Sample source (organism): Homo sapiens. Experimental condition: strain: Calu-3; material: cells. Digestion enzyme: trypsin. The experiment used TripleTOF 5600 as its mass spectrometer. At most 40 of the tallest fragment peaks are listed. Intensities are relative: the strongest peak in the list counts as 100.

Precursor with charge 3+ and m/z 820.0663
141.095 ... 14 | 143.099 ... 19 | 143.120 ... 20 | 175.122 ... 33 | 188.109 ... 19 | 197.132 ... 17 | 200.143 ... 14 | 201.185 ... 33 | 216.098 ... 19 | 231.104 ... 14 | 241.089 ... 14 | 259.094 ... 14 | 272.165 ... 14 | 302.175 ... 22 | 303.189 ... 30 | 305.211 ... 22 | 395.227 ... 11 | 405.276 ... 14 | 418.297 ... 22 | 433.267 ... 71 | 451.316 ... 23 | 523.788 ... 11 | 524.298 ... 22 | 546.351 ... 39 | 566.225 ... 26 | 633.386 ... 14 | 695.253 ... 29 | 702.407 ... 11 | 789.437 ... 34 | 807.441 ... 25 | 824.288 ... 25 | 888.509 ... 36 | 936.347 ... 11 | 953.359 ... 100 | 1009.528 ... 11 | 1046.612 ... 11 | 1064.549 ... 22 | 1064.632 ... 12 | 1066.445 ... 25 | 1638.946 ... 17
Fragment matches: 175.122 -> y1 +R, 566.225 -> y4 +NC[Methylthio]Q, 695.253 -> y5 +E, 824.288 -> y6 +E, 953.359 -> y7 +E, 1066.445 -> y8 +I, 433.267 -> b1 +[iTRAQ8plex]-Q, 546.351 -> b2 +L, 633.386 -> b3 +S, 807.441 -> b5 +SS, 702.407 -> b4-18, 789.437 -> b5-18, 888.509 -> b6-18, 405.276 -> a1, 216.098 -> TN internal, 305.211 -> cleaved tag
Potential peptides:
1. [iTRAQ8plex]-QLSSSVTGLTNIEEENC[Methylthio]QR, high
PTMs: an iTRAQ 8-plex tag on the N-terminus and methylthio (MMTS) blocking on C17; Chemical formula: C92[13C]7H168N29[15N]O38S2; Calculated mass: 2457.1782 Da; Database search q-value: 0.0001; Species: Homo sapiens; Order not fixed by the main ion series: V6-N11, N16-Q18